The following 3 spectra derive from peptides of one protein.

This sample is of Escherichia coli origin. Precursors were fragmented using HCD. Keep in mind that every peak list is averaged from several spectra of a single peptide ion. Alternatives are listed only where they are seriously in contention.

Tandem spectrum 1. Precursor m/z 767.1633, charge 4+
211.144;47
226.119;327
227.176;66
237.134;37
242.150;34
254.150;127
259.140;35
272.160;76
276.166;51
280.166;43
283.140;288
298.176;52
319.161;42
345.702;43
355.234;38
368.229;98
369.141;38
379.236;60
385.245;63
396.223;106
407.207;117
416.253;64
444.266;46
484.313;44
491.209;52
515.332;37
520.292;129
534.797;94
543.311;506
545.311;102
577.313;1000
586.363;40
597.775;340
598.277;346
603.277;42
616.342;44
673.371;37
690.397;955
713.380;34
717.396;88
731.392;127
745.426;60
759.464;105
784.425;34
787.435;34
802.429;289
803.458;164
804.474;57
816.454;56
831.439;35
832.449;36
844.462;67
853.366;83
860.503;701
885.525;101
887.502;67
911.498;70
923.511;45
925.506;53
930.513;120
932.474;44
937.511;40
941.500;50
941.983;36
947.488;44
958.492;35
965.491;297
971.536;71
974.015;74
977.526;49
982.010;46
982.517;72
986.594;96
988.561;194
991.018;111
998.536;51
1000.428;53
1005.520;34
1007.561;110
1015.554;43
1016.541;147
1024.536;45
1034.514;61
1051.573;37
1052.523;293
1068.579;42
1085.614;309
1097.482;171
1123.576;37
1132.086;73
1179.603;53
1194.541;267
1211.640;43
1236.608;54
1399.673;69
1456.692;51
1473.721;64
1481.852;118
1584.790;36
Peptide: KIAMTWAYSPSYGKPLSVPQGIIGLMTR - 99%
Fragment annotation: y2 +TR (276.166), y3 +M (407.207), y4 +L (520.292), y5 +G (577.313), y6 +I (690.397), y6^2 (345.702), y8 +GI (860.503), y9 +Q (988.561), y10 +P (1085.614), y10^2 (543.311), y14 (1481.852), y19^2 (1007.561), b4 (444.266), b5 +T (545.311), b6 +W (731.392), b7 +A (802.429), b8 +Y (965.491), b9 +S (1052.523), b11 +PS (1236.608), b12 +Y (1399.673), b13 +G (1456.692), b14 +K (1584.790), b18^2 (991.018), b21^2 +PQG (1132.086), y2-NH3 (259.140), y6-NH3 (673.371), y9-NH3 (971.536), y10-NH3 (1068.579), y10-NH3^2 (534.797), b6-H2O (713.380), b7-H2O (784.425), b8-H2O (947.488), b9-H2O (1034.514), b17-H2O^2 (932.474), b18-H2O^2 (982.010), b21-NH3^2 (1123.576), a9 (1024.536), int(PL) (211.144), int(PQ) (226.119), int(II) (227.176), int(PLS-H2O) (280.166), int(PQG) (283.140), int(PLS) (298.176), int(PQGI) (396.223), b18-H2O^2 13C (982.517)

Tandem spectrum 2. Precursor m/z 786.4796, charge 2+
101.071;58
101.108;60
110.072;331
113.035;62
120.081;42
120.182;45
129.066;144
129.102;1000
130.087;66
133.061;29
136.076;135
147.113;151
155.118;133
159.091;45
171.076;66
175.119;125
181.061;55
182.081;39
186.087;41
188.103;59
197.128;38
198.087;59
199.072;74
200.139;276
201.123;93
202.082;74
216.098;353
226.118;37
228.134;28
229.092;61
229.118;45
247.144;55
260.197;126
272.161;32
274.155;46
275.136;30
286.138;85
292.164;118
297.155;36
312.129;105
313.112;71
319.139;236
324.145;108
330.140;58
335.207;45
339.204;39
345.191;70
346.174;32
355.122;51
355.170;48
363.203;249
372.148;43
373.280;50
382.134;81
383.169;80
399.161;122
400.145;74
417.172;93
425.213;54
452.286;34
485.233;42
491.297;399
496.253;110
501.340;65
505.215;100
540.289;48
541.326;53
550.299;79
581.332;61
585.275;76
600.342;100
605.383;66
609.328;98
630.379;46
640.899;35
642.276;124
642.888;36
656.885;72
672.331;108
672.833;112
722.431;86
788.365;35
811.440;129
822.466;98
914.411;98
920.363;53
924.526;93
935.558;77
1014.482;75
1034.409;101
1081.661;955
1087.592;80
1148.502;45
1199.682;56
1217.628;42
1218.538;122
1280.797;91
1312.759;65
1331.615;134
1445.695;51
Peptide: KYAKPGALLEQLLK - 99%
Fragment annotation: y1 +K (147.113), y2 +L (260.197), y3 +L (373.280), y4 +Q (501.340), y5 +E (630.379), y10 (1081.661), y11^2 +K (605.383), y12 +A (1280.797), y12^2 (640.899), y13^2 +Y (722.431), b2 +KY (292.164), b3 +A (363.203), b4 +K (491.297), b11 (1199.682), b11^2 (600.342), b12 +L (1312.759), b12^2 (656.885), y1-H2O (129.102), y1-NH3 (130.087), b2-H2O (274.155), b2-NH3 (275.136), b3-H2O (345.191), b3-NH3 (346.174), a1 (101.108), a3 (335.207), int(PGA) (226.118), int(PGAL) (339.204), int(PGALL) (452.286), int(PGALLE) (581.332), imm. Q (101.071), imm. Y (136.076)

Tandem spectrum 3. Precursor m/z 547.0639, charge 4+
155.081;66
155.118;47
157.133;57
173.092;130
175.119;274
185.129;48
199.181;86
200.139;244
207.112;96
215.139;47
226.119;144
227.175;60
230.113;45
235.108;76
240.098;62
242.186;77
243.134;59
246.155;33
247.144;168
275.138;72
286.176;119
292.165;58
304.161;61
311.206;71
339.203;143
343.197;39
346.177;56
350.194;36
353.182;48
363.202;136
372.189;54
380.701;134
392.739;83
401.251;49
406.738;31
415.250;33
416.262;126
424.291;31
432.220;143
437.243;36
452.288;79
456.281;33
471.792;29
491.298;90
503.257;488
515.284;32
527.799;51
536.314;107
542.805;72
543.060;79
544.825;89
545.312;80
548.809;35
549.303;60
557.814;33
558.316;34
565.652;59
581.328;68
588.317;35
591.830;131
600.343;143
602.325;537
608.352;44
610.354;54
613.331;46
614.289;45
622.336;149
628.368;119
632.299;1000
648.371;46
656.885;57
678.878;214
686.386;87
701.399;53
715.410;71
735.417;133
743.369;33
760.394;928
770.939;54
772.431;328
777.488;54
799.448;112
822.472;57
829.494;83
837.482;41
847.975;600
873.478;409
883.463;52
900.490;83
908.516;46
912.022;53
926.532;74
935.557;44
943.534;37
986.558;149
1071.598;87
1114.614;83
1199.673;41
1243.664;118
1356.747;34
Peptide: KYAKPGALLEQLLKEAQER - 99%
Fragment annotation: y1 +R (175.119), y2 +E (304.161), y3 +Q (432.220), y4 +A (503.257), y5 +E (632.299), y6 +K (760.394), y6^2 (380.701), y7 +L (873.478), y7^2 (437.243), y8 +L (986.558), y9 +Q (1114.614), y9^2 (557.814), y10 +E (1243.664), y10^2 (622.336), y11 +L (1356.747), y11^2 (678.878), y12^2 +L (735.417), y13^2 +A (770.939), y14^2 +G (799.448), y15^2 +P (847.975), y15^3 (565.652), y16^2 +K (912.022), y16^3 (608.352), y18^3 +YA (686.386), b2 +KY (292.165), b3 +A (363.202), b4 +K (491.298), b4^2 (246.155), b8 (829.494), b8^2 (415.250), b9^2 +L (471.792), b10^2 +E (536.314), b11 +Q (1199.673), b11^2 (600.343), b12^2 +L (656.885), y5-H2O (614.289), y6-NH3 (743.369), y6-NH3^2 (372.189), y9-H2O^2 (548.809), y9-NH3^2 (549.303), y10-H2O^2 (613.331), b2-NH3 (275.138), b3-NH3 (346.177), b7-NH3^2 (350.194), b8-NH3^2 (406.738), b10-NH3^2 (527.799), b11-NH3^2 (591.830), b12-NH3^2 (648.371), parent-NH3^4 (542.805), int(PG) (155.081), int(AL-CO) (157.133), int(AL) (185.129), int(LL-CO) (199.181), int(AK) (200.139), int(YA-CO) (207.112), int(LE-CO) (215.139), int(PGA) (226.119), int(LL) (227.175), int(YA) (235.108), int(LK) (242.186), int(LE) (243.134), int(PGAL) (339.203), int(PGALL) (452.288), int(PGALLE) (581.328), parent-NH3^4 13C (543.060), y9^2 13C (558.316)

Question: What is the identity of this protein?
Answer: Putative carbamoyltransferase YgeW (ygeW, Q46803).

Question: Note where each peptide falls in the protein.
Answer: KIAMTWAYSPSYGKPLSVPQGIIGLMTR (190-217), KYAKPGALLEQLLK (376-389), KYAKPGALLEQLLKEAQER (376-394).

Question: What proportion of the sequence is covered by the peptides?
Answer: In residues: 47 of 396, or 12%.